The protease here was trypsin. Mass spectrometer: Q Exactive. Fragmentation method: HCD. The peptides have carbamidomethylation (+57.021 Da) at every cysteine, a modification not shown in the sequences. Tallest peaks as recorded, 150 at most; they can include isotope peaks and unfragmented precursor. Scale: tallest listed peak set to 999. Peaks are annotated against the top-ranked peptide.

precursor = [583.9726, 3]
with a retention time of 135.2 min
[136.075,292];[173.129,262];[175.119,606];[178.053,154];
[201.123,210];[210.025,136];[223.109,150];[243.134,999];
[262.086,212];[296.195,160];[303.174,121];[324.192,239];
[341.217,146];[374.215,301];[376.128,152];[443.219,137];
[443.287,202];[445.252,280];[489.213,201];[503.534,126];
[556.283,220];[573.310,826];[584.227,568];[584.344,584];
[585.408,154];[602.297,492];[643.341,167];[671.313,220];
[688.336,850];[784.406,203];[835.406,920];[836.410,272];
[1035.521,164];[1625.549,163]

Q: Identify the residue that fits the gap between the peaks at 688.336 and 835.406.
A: Between the peaks lies a gap of 147.070, matching phenylalanine (F), for which the residue mass is 147.068.

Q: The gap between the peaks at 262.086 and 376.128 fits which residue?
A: The interval measures 114.042 and matches asparagine (N), residue mass 114.043.

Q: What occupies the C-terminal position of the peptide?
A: Arginine, written R.

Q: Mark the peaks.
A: IS-CO internal = 173.129, y(1) = 175.119, IS internal = 201.123, b(2) = 262.086, y(2) = 303.174, NLL internal = 341.217, y(3) = 374.215, b(3) = 376.128, y(4) = 445.252, b(4) = 489.213, y(5)-NH3 = 556.283, y(5) = 573.310, b(5) = 602.297, y(6)-NH3 = 671.313, y(6) = 688.336, b(7)-H2O = 784.406, y(7) = 835.406, y(7) isotope = 836.410, y(9) = 1035.521

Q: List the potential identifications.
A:
* TCNLLISLFDQAAQR 0.99

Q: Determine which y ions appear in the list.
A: y1, y2, y3, y4, y5, y6, y7 and y9.

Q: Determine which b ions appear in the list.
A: b2, b3, b4 and b5.

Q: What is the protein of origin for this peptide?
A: Importin N-terminal domain-containing protein (NEMVEDRAFT_v1g30364, A7RIM5), residues 450 to 464.

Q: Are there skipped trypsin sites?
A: It has none.